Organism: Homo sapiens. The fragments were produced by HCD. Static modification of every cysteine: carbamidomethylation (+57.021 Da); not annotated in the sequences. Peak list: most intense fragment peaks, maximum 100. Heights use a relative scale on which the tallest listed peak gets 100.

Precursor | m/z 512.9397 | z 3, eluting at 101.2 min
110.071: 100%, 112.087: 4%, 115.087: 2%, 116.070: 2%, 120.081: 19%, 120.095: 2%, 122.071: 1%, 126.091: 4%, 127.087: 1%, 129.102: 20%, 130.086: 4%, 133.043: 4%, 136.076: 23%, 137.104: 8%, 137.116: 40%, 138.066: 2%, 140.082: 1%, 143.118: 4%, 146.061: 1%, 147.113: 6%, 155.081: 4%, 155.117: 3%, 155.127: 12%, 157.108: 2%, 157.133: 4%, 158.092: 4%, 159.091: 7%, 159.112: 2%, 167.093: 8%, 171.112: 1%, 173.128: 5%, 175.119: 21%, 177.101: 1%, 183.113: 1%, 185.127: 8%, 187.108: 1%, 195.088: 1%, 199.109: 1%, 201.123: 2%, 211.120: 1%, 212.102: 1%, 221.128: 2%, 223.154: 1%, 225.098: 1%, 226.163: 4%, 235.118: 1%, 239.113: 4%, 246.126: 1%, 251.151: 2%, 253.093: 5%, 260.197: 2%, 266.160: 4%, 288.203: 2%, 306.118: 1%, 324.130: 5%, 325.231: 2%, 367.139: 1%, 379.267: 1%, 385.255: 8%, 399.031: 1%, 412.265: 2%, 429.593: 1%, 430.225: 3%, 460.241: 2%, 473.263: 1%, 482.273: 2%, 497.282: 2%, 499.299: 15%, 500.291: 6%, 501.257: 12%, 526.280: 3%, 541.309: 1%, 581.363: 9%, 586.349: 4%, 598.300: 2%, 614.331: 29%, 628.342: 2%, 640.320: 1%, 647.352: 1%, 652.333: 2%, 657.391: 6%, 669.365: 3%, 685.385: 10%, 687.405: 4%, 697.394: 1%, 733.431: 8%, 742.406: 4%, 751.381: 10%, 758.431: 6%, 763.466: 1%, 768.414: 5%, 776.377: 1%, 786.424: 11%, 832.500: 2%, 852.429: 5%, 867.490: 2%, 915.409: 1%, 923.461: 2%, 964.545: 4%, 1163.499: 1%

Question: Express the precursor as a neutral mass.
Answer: 1535.797 Da; that is (m/z − 1.00728) times 3.

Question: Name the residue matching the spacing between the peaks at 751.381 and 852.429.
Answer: It works out to 101.048, which fits threonine (T) (residue mass 101.048).

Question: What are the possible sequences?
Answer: RCLALATHDNPLR
Conf.: very high, 99%
Not ruled out: n/a

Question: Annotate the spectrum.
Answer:
110.071,imm(H)
112.087,imm(R-NH3)
133.043,imm(C(cam))
157.108,y1-H2O
157.133,int. LA-CO
158.092,y1-NH3
175.119,y1
185.127,int. LA
211.120,int. TH-CO
212.102,int. NP
225.098,int. HD-CO
239.113,int. TH
253.093,int. HD
288.203,y2
385.255,y3
430.225,b3
473.263,a4
482.273,y4-NH3
499.299,y4
501.257,b4
614.331,y5
685.385,b6
751.381,y6
758.431,a7
768.414,b7-H2O
786.424,b7
852.429,y7
923.461,y8